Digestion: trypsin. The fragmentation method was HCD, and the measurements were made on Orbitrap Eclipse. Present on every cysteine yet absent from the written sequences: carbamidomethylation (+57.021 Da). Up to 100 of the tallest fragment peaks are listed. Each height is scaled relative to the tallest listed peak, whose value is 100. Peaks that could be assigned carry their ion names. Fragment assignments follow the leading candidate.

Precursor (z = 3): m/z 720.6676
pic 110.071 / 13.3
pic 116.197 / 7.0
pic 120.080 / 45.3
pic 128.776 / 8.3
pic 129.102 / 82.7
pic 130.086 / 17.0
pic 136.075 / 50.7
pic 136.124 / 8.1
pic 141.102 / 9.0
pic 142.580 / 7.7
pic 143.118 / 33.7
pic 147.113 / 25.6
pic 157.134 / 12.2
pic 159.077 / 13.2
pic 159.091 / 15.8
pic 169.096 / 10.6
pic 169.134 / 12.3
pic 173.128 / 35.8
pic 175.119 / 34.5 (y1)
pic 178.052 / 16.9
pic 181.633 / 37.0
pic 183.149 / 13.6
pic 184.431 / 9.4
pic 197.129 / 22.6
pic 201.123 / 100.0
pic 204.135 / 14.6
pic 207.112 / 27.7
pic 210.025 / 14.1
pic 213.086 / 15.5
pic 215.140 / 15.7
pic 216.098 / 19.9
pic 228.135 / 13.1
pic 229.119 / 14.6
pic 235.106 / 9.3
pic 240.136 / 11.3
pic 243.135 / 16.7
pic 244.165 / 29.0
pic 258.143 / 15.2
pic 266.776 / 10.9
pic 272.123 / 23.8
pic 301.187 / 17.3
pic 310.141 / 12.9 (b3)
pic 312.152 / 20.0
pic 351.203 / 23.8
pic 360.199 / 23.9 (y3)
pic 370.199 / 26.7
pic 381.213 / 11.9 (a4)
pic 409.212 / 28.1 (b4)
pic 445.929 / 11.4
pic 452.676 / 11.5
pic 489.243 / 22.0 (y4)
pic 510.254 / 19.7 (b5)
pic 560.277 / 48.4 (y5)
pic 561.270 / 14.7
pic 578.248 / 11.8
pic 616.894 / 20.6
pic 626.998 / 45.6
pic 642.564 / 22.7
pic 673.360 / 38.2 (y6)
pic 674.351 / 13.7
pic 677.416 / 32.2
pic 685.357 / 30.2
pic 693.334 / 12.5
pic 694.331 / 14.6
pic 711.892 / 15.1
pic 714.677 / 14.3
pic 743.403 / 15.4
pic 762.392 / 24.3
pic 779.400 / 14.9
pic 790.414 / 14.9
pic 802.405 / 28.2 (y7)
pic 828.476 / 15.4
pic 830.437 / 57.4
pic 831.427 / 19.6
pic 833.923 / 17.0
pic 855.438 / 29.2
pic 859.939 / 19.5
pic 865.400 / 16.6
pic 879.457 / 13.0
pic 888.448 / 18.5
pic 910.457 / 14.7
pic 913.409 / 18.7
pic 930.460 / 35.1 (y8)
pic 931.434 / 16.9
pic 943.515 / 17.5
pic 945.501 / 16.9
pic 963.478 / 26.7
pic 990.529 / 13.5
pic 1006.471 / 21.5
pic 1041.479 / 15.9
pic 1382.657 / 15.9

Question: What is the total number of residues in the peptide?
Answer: Length: 20 residues.

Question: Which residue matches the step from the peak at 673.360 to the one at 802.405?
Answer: Here the gap is 129.045, a match for glutamate (E) with its residue mass of 129.043.

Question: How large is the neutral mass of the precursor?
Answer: Take the m/z, subtract 1.00728, multiply what remains by 3, and you get 2158.981 Da.

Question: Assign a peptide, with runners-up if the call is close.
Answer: [Gln->pyro-Glu]-QPTVTSVCSESAQELAEGQR
How sure: near certain, 99%